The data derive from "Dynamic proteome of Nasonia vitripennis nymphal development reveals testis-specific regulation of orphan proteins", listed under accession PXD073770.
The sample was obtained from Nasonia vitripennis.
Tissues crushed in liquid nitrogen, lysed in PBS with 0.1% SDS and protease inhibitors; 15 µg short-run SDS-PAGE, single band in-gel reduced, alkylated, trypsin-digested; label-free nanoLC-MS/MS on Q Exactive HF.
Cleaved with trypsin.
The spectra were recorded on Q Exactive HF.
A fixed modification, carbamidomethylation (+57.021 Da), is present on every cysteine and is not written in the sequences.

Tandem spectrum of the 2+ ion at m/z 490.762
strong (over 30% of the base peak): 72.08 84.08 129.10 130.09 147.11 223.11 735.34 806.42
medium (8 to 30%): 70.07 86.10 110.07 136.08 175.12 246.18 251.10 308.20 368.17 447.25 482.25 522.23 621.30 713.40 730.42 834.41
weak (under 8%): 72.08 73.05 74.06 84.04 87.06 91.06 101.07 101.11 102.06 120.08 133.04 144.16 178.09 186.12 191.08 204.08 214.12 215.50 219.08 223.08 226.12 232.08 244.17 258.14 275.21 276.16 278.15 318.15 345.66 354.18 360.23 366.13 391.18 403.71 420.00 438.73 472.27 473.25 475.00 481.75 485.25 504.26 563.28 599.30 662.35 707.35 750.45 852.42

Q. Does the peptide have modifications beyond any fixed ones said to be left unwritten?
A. None.

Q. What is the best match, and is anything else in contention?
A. SYDRVNVK (99%)

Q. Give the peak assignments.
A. 147.11 y1; 246.18 y2; 360.23 y3; 308.20 y5^2+; 730.42 y6; 447.25 y7^2+; 251.10 b2; 366.13 b3; 522.23 b4; 621.30 b5; 735.34 b6; 368.17 b6^2+; 834.41 b7; 129.10 y1-18; 130.09 y1-17; 713.40 y6-17; 438.73 y7-17^2+; 223.11 a2; 707.35 a6; 806.42 a7; 481.75 parent-18^2+; 482.25 parent-17^2+; 186.12 int VN-28; 214.12 int VN; 485.25 int DRVN; 72.08 imm(V); 84.08 imm(K-17); 87.06 imm(N); 101.11 imm(K); 136.08 imm(Y)

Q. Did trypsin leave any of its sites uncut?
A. Cleavage was missed after R4, for a total of 1.